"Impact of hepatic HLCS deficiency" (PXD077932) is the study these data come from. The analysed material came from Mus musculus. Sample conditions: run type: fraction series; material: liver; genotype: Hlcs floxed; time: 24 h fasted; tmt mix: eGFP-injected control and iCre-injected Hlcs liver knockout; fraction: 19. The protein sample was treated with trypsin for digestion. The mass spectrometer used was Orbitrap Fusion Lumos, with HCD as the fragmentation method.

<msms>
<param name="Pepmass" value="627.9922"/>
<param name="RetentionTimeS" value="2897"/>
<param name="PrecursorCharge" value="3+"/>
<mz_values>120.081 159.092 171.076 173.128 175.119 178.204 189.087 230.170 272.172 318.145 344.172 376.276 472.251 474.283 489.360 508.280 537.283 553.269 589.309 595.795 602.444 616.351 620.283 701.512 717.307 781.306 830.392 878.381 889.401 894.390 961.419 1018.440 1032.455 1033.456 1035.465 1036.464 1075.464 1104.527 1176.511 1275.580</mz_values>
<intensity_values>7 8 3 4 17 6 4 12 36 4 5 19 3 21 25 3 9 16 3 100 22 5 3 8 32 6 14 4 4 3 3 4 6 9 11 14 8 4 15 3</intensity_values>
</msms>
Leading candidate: TSESLC(cam)QNNM(ox)VILK(tmt) - very likely, 90%
Monoisotopic mass: 1880.9539 Da
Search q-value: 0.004
Protein's organism: Mus musculus
Fragment annotation: 376.276 -> y1 | 489.360 -> y2 | 602.444 -> y3 | 701.512 -> y4 | 189.087 -> b2 | 171.076 -> b2-H2O | 230.170 -> whole tag